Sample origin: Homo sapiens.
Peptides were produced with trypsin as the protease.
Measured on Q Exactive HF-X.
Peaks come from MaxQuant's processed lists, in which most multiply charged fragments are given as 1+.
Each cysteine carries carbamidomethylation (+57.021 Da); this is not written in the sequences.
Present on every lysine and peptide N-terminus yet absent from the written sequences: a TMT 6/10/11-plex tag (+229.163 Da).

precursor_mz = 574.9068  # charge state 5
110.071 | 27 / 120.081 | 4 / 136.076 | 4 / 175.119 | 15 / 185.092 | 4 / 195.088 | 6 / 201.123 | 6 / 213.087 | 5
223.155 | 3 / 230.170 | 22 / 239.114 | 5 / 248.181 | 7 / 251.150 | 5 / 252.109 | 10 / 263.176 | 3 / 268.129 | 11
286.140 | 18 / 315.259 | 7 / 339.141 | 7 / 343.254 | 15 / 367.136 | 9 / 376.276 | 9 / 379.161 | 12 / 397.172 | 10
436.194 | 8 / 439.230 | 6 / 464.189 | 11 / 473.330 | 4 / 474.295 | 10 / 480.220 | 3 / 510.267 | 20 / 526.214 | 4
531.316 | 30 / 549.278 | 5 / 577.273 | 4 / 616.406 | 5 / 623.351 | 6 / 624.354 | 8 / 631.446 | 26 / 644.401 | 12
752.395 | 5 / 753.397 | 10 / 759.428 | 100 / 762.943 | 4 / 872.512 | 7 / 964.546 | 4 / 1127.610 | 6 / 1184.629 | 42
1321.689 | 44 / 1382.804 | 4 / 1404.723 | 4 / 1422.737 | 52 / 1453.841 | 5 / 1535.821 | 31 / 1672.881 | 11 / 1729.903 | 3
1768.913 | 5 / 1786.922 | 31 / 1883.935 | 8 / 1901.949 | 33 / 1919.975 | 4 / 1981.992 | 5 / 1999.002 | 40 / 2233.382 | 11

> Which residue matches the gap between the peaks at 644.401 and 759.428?
gap=115.027; residue=aspartate (D); residue mass=115.027

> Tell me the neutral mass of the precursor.
In daltons, 2869.498, from (m/z − 1.00728) × 5.

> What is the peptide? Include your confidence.
IMGLDLPDGGHLTHGYMSDVKR (confidence 0.99)

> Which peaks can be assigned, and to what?
b5 = 759.428 | y10 = 1422.737 | y9 = 1321.689 | y8 = 1184.629 | y16 = 1999.002 | y15 = 1901.949 | y14 = 1786.922 | y11 = 1535.821 | b3 = 531.316 | imm H = 110.071 | y3 = 631.446 | whole tag = 230.170 | GLD internal = 286.140 | b1 = 343.254 | y1 = 175.119 | b4 = 644.401 | PDGGH internal = 464.189 | y12 = 1672.881 | b2 = 474.295 | GGH internal = 252.109 | DGGH internal = 367.136 | y15-H2O = 1883.935 | a1 = 315.259 | b6 = 872.512 | GH internal = 195.088 | y7 = 1127.610 | PD internal = 213.087 | y16-NH3 = 1981.992 | y14-H2O = 1768.913 | HL internal = 251.150 | TH internal = 239.114 | a4 = 616.406 | PDGGHL internal = 577.273 | PD-CO internal = 185.092 | y6 = 964.546 | imm Y = 136.076 | y10-H2O = 1404.723 | HL-CO internal = 223.155 | y13 = 1729.903

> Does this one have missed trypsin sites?
Yes, 1; the enzyme did not cut after K21.